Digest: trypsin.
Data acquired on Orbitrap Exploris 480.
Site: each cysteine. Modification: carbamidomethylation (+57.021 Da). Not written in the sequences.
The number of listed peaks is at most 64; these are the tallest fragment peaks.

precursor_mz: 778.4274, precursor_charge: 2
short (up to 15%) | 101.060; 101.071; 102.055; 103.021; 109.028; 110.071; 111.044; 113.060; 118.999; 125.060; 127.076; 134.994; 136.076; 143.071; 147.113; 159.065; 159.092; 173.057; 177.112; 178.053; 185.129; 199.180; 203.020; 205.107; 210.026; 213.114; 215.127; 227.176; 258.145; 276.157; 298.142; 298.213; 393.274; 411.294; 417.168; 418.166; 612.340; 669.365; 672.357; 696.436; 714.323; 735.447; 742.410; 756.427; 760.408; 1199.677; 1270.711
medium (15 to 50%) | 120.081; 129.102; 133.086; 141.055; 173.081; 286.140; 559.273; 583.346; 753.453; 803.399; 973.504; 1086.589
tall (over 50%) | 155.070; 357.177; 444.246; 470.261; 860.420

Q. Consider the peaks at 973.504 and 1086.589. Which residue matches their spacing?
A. That is a gap of 113.085, so it matches leucine or isoleucine (L/I) (residue mass 113.084).

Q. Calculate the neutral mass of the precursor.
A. (m/z − 1.00728) × 2 = 1554.840 Da.

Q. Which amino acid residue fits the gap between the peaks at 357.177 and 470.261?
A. Taking the difference yields 113.084, in agreement with leucine or isoleucine (L/I), residue mass 113.084.

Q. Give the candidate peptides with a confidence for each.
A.
#1 (carb)-ELAILLGMLDPAEK (90%)

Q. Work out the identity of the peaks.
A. 147.113 -> y(1), 276.157 -> y(2), 444.246 -> y(4), 559.273 -> y(5), 672.357 -> y(6), 803.399 -> y(7), 860.420 -> y(8), 973.504 -> y(9), 1086.589 -> y(10), 1199.677 -> y(11), 1270.711 -> y(12), 173.057 -> b(1), 286.140 -> b(2), 357.177 -> b(3), 470.261 -> b(4), 583.346 -> b(5), 696.436 -> b(6), 753.453 -> b(7), 129.102 -> y(1)-18, 735.447 -> b(7)-18, 258.145 -> a(2), 185.129 -> int LA, 199.180 -> int IL-28, 227.176 -> int IL, 298.142 -> int PAE, 298.213 -> int LAI, 411.294 -> int LAIL, 102.055 -> immonium E

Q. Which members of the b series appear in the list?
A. b1, b2, b3, b4, b5, b6 and b7.